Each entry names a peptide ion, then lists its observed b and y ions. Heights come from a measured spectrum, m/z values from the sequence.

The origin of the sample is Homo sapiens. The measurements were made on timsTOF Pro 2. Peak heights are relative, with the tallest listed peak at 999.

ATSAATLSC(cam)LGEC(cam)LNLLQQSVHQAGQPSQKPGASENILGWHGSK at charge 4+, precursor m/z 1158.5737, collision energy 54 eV
m/z:291.166 | rel_int:999 | label:y3 / m/z:428.225 | rel_int:582 | label:y4 / m/z:503.246 | rel_int:359 | label:b6 / m/z:616.330 | rel_int:316 | label:b7
m/z:671.326 | rel_int:762 | label:y6 / m/z:784.410 | rel_int:374 | label:y7 / m/z:790.913 | rel_int:999 | label:y15 2+ / m/z:863.393 | rel_int:496 | label:b9
m/z:946.984 | rel_int:560 | label:y18 2+ / m/z:1075.043 | rel_int:525 | label:y21 2+ / m/z:1162.541 | rel_int:252 | label:b12 / m/z:1298.649 | rel_int:158 | label:y12

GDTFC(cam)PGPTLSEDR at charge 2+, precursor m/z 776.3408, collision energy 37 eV
m/z:421.172 | rel_int:258 | label:b4 / m/z:506.221 | rel_int:515 | label:y4 / m/z:581.202 | rel_int:923 | label:b5 / m/z:619.305 | rel_int:553 | label:y5
m/z:735.277 | rel_int:773 | label:b7 / m/z:817.405 | rel_int:402 | label:y7 / m/z:874.427 | rel_int:999 | label:y8 / m/z:971.479 | rel_int:654 | label:y9
m/z:1131.510 | rel_int:478 | label:y10

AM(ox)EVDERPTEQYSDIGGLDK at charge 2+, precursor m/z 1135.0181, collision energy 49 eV
m/z:262.140 | rel_int:760 | label:y2 / m/z:348.122 | rel_int:630 | label:b3 / m/z:489.267 | rel_int:999 | label:y5 / m/z:562.218 | rel_int:500 | label:b5
m/z:602.351 | rel_int:398 | label:y6 / m/z:717.378 | rel_int:507 | label:y7 / m/z:967.473 | rel_int:449 | label:y9